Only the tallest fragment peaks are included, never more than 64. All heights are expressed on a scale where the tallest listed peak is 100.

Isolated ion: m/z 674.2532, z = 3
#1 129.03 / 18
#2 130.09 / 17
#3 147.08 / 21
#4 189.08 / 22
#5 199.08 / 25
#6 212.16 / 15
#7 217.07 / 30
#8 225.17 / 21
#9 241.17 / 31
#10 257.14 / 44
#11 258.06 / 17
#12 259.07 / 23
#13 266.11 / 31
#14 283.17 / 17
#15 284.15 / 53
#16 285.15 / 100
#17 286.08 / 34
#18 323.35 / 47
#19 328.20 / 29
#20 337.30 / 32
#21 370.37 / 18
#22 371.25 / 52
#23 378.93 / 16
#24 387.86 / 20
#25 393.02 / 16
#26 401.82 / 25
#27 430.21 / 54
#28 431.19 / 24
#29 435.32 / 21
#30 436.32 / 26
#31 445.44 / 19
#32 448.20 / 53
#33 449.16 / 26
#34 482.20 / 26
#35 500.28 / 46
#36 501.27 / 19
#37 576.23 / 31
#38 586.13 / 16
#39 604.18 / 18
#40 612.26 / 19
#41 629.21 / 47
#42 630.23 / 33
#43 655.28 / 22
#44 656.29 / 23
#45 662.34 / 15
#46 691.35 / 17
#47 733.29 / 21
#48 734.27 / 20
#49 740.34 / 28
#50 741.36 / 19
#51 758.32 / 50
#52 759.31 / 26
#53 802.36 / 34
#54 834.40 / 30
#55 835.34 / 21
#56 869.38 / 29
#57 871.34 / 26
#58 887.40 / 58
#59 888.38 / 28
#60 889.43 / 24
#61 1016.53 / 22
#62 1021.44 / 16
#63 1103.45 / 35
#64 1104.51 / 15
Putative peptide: HFYS(ph)SSESEEEEESHK, fair, 65%; HFYSSS(ph)ESEEEEESHK, speculative, 20%; HFYSS(ph)SESEEEEESHK, speculative, 10%
The peaks do not settle the modification site.
Protein: SH3-containing GRB2-like protein 3-interacting protein 1 (Sgip1, Q8VD37) | Protein positions: 100-115 | Organism: Mus musculus | Observed mass: 2019.738 Da
Explained peaks under the best match:
285.15 → b2
887.40 → y7
430.21 → b3-H2O
284.15 → y2
448.20 → b3
371.25 → y3
758.32 → y6
629.21 → y5
500.28 → y4
257.14 → a2
1103.45 → y9
266.11 → y2-H2O
888.38 → y7 13C
740.34 → y6-H2O
482.20 → y4-H2O
759.31 → y6 13C
259.07 → b4-H3PO4²⁺
1016.53 → y8
147.08 → y1
501.27 → y4 13C
612.26 → y5-NH3
604.18 → b5-H3PO4
691.35 → b6-H3PO4
1104.51 → y9 13C

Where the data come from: The sample is from Mus musculus. Mass spectrometer used: Orbitrap Fusion Lumos. MS2 resolution: low (0.5 m/z tolerance).